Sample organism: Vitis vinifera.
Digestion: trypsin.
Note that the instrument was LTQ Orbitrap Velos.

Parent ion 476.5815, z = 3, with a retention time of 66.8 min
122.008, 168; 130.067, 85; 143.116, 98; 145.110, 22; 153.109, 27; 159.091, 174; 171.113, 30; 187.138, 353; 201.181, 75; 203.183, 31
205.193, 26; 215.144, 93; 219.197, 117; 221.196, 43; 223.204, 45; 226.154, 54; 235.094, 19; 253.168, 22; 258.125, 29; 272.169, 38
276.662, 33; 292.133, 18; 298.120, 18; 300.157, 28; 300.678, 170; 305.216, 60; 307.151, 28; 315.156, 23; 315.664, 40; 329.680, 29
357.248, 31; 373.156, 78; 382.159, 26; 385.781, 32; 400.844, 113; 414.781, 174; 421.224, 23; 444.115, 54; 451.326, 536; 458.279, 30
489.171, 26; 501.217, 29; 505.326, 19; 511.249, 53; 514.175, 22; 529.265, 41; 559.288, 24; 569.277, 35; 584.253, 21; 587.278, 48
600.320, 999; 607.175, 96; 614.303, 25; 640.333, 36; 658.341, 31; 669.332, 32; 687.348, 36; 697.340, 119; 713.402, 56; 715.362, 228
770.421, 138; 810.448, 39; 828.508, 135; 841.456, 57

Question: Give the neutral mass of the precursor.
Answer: 1426.723 Da. Working: subtract the proton mass 1.00728 from the m/z, then multiply by 3.

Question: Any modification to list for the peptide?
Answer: Yes. The peptide carries the following: methylthio (MMTS) blocking on C9 and an iTRAQ 8-plex tag on K10.

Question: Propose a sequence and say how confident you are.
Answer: TLGEWAGLC(+45.99)K(+304.21) (prob. 0.99)

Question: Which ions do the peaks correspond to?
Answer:
| m/z | ion |
|---|---|
| 143.116 | LG-CO internal |
| 159.091 | imm W |
| 171.113 | LG internal |
| 187.138 | a2 |
| 215.144 | b2 |
| 226.154 | y1++ |
| 258.125 | WA internal |
| 272.169 | b3 |
| 300.157 | LGE internal |
| 305.216 | whole tag |
| 373.156 | GEW internal |
| 421.224 | y5++ |
| 451.326 | y1 |
| 559.288 | a5 |
| 569.277 | b5-H2O |
| 587.278 | b5 |
| 600.320 | y2 |
| 640.333 | b6-H2O |
| 658.341 | b6 |
| 687.348 | a7 |
| 697.340 | b7-H2O |
| 713.402 | y3 |
| 715.362 | b7 |
| 770.421 | y4 |
| 810.448 | b8-H2O |
| 841.456 | y5 |

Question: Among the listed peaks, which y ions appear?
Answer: y1, y2, y3, y4 and y5.

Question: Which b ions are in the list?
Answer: b2, b3, b5, b6 and b7.